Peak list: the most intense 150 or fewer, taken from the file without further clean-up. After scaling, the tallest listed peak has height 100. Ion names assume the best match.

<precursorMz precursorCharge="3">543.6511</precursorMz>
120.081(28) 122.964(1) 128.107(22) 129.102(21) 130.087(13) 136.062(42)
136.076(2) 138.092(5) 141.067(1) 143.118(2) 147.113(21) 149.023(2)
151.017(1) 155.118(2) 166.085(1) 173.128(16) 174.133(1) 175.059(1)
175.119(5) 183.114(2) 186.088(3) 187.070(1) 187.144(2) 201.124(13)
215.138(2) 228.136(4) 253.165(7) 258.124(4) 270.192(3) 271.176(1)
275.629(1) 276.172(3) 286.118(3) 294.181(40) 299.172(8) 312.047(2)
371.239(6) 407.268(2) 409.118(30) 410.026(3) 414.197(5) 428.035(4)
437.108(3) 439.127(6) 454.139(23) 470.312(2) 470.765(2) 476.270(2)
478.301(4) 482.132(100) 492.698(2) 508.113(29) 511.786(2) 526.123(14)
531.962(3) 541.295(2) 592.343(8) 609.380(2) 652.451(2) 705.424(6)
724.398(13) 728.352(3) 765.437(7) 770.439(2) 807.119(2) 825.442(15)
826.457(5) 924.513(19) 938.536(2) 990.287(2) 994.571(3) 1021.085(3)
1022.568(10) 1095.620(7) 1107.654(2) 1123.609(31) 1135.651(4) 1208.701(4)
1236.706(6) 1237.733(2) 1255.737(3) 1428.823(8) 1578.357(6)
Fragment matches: {"120.081": "imm. F", "129.102": "y1-H2O", "130.087": "y1-NH3", "147.113": "y1", "173.128": "a2", "174.133": "a2 iso1", "183.114": "b2-H2O", "201.124": "b2", "276.172": "y2-H2O", "294.181": "y2", "299.172": "int INA", "371.239": "int TLR", "407.268": "y3", "414.197": "int DINA", "470.312": "b4", "478.301": "y4", "592.343": "y5", "705.424": "y6", "765.437": "y13++", "924.513": "b8", "1428.823": "y12"}
Potential peptides:
- VTLRPLEDINAIFK, probability 99%
Modifications: none; Formula: C75H125N19O21; Precursor mass error: +1.1 ppm; Backbone bonds with an ion: 9 of 13; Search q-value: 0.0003; Neutral mass: 1627.931 Da; Order taken from the database: L3-R4, P5-D8

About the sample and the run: Digestion of the proteins employed trypsin.